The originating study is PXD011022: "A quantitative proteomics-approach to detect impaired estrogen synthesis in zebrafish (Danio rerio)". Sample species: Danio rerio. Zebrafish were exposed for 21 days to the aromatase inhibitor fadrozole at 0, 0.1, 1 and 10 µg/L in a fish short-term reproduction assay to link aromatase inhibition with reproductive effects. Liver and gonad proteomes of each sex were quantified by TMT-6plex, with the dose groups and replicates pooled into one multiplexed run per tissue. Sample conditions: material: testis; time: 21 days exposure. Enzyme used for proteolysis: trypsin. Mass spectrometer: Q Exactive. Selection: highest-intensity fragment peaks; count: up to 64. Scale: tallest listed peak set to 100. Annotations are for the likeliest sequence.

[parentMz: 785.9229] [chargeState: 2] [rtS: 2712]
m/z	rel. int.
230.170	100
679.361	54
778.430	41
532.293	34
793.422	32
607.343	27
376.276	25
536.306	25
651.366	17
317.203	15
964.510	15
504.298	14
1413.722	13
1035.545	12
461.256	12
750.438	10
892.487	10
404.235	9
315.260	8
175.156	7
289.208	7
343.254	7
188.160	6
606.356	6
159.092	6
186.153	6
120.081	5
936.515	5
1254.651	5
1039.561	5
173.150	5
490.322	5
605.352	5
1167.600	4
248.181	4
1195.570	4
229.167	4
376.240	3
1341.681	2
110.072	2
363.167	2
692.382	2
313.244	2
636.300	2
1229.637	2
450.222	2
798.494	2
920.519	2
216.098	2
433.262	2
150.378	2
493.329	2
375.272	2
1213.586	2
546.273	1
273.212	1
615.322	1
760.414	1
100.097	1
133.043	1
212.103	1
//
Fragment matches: 376.276: y1, 536.306: y2, 607.343: y3, 793.422: y4, 892.487: y5, 1039.561: y6, 1254.651: y9, 317.203: b1, 404.235: b2, 461.256: b3, 532.293: b4, 679.361: b5, 778.430: b6, 964.510: b7, 1035.545: b8, 1195.570: b9, 760.414: b6-H2O, 289.208: a1, 376.240: a2, 433.262: a3, 504.298: a4, 651.366: a5, 750.438: a6, 936.515: a7, 216.098: internal-SGA, 363.167: internal-SGAF, 120.081: Imm-F, 133.043: Imm-C(cam), 159.092: Imm-W, 230.170: tag ion
Ranking:
* [TMT6plex]-SSGAFVWAC[Carbamidomethyl]K[TMT6plex] | 99%
Elemental formula: C66[13C]8H113N15[15N]2O18S
Calculated mass: 1569.8379 Da
Mass error: -4.3 ppm
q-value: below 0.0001
Taxon: Danio rerio